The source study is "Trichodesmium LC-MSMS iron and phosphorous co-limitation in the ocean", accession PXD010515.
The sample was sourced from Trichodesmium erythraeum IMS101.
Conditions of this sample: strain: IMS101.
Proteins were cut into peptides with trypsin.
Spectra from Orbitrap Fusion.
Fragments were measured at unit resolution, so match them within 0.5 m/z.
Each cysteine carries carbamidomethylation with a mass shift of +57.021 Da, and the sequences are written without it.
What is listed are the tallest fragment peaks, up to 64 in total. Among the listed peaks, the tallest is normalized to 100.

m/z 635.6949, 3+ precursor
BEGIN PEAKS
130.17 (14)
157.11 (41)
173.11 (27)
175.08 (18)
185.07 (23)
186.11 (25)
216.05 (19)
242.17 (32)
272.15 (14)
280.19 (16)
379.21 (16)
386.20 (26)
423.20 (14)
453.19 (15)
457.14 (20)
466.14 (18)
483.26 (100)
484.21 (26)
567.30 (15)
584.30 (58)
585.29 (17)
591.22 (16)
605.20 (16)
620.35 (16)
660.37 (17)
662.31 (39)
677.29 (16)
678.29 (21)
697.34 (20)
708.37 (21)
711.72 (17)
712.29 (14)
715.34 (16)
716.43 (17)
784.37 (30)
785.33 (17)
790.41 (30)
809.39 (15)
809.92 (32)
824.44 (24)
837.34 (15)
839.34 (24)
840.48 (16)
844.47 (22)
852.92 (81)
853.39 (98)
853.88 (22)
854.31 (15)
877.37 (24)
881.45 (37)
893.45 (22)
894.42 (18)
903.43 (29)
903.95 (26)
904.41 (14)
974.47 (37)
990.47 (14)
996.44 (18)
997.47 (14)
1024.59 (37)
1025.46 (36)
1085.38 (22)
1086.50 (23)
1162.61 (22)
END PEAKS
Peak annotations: 175.08: y1; 386.20: y4; 483.26: y5; 242.17: y5++; 584.30: y6; 697.34: y7; 784.37: y8; 881.45: y9; 1162.61: y12; 660.37: y13++; 716.43: y14++; 809.92: y15++; 853.39: y16++; 903.43: y17++; 1024.59: b9; 837.34: b16++; 157.11: y1-H2O; 272.15: y3-NH3; 567.30: y6-NH3; 173.11: a2; 484.21: y5 13C; 585.29: y6 13C; 785.33: y8 13C
Ranked matches:
* VTSWLRPIAPSLTPPGGR, 0.99
Calculated mass: 1904.0632 Da
Error: -0.2 ppm
Explained intensity: 46%
Bond coverage: 14 of 17
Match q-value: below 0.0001
Organism: Trichodesmium erythraeum
Measured neutral mass: 1904.063 Da
Stretches of unproven order: P7-A9, P15-G16